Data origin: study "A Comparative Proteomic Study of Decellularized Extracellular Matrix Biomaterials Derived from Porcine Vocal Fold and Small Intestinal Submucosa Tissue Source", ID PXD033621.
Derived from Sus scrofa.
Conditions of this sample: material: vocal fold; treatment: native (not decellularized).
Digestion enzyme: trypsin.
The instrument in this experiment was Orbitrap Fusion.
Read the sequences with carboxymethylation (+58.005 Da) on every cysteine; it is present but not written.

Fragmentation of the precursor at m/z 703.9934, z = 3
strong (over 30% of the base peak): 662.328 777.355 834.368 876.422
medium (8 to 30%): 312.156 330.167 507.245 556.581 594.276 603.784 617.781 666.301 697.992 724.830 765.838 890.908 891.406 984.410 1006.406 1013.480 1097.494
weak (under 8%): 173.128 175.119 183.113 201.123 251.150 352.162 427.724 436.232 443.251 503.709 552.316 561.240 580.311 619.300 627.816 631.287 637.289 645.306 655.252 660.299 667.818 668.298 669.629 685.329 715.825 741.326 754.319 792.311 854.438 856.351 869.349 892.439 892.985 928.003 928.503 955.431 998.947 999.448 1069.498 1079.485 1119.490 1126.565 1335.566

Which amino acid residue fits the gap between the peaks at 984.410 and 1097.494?
Difference 113.084, in line with leucine or isoleucine (L/I) (residue mass 113.084).

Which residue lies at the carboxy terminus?
R = arginine.

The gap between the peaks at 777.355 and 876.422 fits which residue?
The residue mass of valine (V) is 99.068, which matches the gap of 99.067.

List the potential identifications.
LSELHCDQLHVDPENFR (99%)

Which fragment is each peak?
173.13 [a2] | 175.12 [y1] | 183.11 [b2-H2O] | 201.12 [b2] | 251.15 [int. LH] | 312.16 [b3-H2O] | 330.17 [b3] | 352.16 [int. HVD] | 436.23 [y3] | 443.25 [b4] | 507.25 [y8++] | 552.32 [a5] | 580.31 [b5] | 594.28 [y14+++] | 617.78 [b10++] | 619.30 [y10-NH3++] | 627.82 [y10++] | 637.29 [y15+++] | 645.31 [y5-NH3] | 662.33 [y5] | 666.30 [y16+++] | 685.33 [y11++] | 697.99 [precursor-H2O+++] | 715.83 [b12-H2O++] | 724.83 [b12++] | 741.33 [b6] | 765.84 [y12++] | 777.36 [y6] | 834.37 [y13++] | 856.35 [b7] | 876.42 [y7] | 890.91 [y14++] | 891.41 [y14++ isotope] | 955.43 [y15++] | 984.41 [b8] | 998.95 [y16++] | 999.45 [y16++ isotope] | 1013.48 [y8] | 1069.50 [a9] | 1079.49 [b9-H2O] | 1097.49 [b9] | 1126.57 [y9]